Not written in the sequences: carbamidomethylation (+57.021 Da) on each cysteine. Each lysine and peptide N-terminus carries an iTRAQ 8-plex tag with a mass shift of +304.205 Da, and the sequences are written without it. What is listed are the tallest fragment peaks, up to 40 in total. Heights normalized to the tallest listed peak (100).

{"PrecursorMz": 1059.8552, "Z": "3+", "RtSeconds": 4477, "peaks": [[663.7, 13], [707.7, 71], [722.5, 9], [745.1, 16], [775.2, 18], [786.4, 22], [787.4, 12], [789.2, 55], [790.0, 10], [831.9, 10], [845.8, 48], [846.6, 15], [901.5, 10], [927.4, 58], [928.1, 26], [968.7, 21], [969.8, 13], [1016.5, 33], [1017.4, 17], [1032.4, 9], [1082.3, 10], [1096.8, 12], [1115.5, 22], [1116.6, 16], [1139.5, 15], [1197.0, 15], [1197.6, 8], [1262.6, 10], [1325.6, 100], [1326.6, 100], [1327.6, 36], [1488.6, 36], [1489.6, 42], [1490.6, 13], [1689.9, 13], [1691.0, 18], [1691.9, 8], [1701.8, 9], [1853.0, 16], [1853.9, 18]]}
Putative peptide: HGGLSLVQTTDYIYPIVDDPYM[+15.9949]M[+15.9949]GR
Conf.: 0.99
Theoretical neutral mass: 3176.5465 Da
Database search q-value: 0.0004
From protein: Selenide, water dikinase 1 (Sephs1, A6JLZ9)
Residues: 77-101
Measured neutral mass: 3176.544 Da
Residues the ladder does not order: H1-V7, Q8-T9, T10-D11, P15-I16, P20-R25
Annotated peaks: 1325.6 -> y11 | 1326.6 -> y11 isotope | 707.7 -> b11++ | 927.4 -> b14++ | 789.2 -> b12++ | 845.8 -> b13++ | 1488.6 -> y12 | 1016.5 -> y8 | 786.4 -> y6 | 1115.5 -> y9 | 968.7 -> b7 | 1853.9 -> b14 isotope | 1017.4 -> y8 isotope | 1116.6 -> y9 isotope | 745.1 -> y12++ | 1853.0 -> b14 | 1139.5 -> b18++ | 1197.0 -> b19++ | 1689.9 -> b13 | 969.8 -> b7 isotope | 1096.8 -> b8 or y18-H2O++ | 787.4 -> y6 isotope | 901.5 -> y7 | 1032.4 -> b16++ | 1197.6 -> b9

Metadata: Sample species: Rattus rattus. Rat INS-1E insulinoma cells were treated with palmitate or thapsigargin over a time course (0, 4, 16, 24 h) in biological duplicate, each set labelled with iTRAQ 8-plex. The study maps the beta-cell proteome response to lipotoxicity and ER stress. Recorded for this sample: material: INS-1E insulinoma cells; strain: INS-1E. Enzyme: trypsin. For these measurements the instrument was LTQ Orbitrap Velos and fragmentation was done by CID. Expect fragment mass errors of up to 0.5 m/z.